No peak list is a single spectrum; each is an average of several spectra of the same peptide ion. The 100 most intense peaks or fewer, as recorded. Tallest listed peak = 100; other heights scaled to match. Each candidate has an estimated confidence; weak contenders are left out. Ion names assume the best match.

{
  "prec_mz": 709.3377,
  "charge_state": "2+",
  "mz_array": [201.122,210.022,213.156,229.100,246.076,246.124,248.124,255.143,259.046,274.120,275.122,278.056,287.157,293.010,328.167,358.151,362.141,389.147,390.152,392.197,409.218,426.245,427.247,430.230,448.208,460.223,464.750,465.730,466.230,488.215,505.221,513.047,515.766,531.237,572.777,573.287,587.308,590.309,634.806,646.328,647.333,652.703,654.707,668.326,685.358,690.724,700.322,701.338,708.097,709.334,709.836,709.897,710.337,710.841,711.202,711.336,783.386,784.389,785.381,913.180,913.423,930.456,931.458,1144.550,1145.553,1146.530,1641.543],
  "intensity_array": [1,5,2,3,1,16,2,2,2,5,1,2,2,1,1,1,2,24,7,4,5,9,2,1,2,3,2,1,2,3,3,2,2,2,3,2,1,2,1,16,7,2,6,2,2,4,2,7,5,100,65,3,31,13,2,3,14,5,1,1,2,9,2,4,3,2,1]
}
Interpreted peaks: 426.245 y4, 646.328 y6 +GY, 783.386 y7 +H, 392.197 y7++, 930.456 y8 +F, 465.730 y8++, 1144.550 y10 +DV, 572.777 y10++, 274.120 b2 +C[Carbamidomethyl]L, 389.147 b3 +D, 488.215 b4 +V, 255.143 y2-NH3, 409.218 y4-NH3, 913.423 y8-NH3, 246.124 a2, 460.223 a4, 709.334 precursor++, 358.151 int. HGY, 505.221 int. FHGY, 275.122 b2 isotope, 390.152 b3 isotope, 427.247 y4 isotope, 573.287 y10++ isotope, 647.333 y6 isotope, 709.836 precursor++ isotope, 710.337 precursor++ 2nd isotope, 710.841 precursor++ 3rd isotope, 784.389 y7 isotope, 785.381 y7 2nd isotope, 931.458 y8 isotope, 1145.553 y10 isotope
ID: C[Carbamidomethyl]LDVFHGYPGPR
Conf.: 0.99
Modified residues: carbamidomethylation on C1 | Formula: C64H92N18O17S | Order not fixed by the main ion series: C1-L2, G7-Y8, P9-R12

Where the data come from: Taxon: Zea mays. How were the ions fragmented? By CID.